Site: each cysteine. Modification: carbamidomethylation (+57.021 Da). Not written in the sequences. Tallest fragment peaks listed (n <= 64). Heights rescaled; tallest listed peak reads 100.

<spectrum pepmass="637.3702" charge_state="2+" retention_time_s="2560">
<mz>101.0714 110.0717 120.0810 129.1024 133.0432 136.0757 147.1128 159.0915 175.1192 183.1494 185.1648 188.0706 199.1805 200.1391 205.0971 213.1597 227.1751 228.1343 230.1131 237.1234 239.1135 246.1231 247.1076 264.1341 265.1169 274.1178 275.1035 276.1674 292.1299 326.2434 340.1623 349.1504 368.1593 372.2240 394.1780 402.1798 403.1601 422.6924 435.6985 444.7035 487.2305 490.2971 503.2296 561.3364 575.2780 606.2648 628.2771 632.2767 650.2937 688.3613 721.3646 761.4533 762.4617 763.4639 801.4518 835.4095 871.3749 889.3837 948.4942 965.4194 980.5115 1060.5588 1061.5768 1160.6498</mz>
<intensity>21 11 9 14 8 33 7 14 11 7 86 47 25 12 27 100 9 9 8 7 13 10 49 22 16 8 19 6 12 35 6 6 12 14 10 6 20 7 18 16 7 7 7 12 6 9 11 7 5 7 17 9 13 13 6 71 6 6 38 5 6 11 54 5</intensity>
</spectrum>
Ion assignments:
y1 +R: 175.1192
y2 +T: 276.1674
y4 +TI: 490.2971
y5 +A: 561.3364
y6 +C: 721.3646
y7 +N: 835.4095
y8 +I: 948.4942
y9 +L: 1061.5768
y10 +V: 1160.6498
b2 +IV: 213.1597
b3 +L: 326.2434
y3-NH3: 372.2240
a2: 185.1648
LI-CO internal: 199.1805
IN-CO internal: 200.1391
LI internal: 227.1751
IN internal: 228.1343
immonium C(cam): 133.0432
Candidates:
* IVLINCATITR (prob. 99%)
Calculated monoisotopic mass: 1272.7224 Da
Precursor mass error: +2.7 ppm
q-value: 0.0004
Protein: Uncharacterized protein (PSYICH_LOCUS5902, A0A9P0CP31)
Observed mass: 1272.726 Da

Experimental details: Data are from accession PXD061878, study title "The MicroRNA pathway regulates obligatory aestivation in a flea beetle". Sample: Psylliodes chrysocephalus. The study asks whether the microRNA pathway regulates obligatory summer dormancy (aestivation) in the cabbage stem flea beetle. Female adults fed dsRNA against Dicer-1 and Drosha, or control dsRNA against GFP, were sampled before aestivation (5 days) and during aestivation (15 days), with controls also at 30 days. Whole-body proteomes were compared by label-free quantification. The protein sample was treated with trypsin for digestion. Instrument: Q Exactive, HCD.